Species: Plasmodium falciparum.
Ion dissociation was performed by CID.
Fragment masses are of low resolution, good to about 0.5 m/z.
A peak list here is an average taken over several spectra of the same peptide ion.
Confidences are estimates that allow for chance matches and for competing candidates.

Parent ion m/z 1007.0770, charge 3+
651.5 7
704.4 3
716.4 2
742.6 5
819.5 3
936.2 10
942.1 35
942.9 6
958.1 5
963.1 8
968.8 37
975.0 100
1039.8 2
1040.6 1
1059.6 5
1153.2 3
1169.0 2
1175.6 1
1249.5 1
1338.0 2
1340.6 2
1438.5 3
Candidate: KKES[+79.9663]LENNDGADSIC[+57.0215]S[+79.9663]EYDEDILSK
ID confidence: 0.25
Lower-ranked matches: KKESLENNDGADS[+79.9663]IC[+57.0215]S[+79.9663]EYDEDILSK (0.20)
The site of the modification is ambiguous.
Peak labels, assuming the first: 742.6 b14-H3PO4++, 1438.5 y11, 819.5 y7, 704.4 y6, 1340.6 y11-H3PO4